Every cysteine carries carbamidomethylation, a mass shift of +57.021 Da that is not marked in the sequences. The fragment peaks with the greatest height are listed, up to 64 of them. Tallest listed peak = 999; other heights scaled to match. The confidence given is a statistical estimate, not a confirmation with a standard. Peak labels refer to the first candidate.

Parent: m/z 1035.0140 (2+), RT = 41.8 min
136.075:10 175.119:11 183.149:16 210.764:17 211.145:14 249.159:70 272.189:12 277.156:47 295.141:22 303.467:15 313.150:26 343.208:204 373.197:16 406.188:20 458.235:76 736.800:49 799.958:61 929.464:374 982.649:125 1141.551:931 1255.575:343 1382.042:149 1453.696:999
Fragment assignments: 136.075 [Y immonium]; 175.119 [y1]; 183.149 [int. PL-CO]; 211.145 [int. PL]; 249.159 [a2]; 277.156 [b2]; 295.141 [int. PTN-H2O]; 313.150 [int. PTN]; 343.208 [y3]; 458.235 [y4]; 929.464 [y9]; 1141.551 [y11]; 1255.575 [y12]; 1453.696 [y14]
Ranking:
* YIEPLPTNPDGTVVDDPAR - 90%
Mass error: +1.0 ppm
Backbone bonds with an ion: 8 of 18
From protein: RNA cytidine acetyltransferase (CHLRE_03g192850v5, A0A2K3DYI2)

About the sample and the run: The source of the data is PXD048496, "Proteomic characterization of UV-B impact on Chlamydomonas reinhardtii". The sample analysed here came from Chlamydomonas reinhardtii. Recorded for this sample: material: cells, membrane-enriched pellet; treatment: control (UV-B blocked); time: 16 h; medium: High Salt Medium. Protease for the digest: trypsin. These spectra were measured on Q Exactive HF.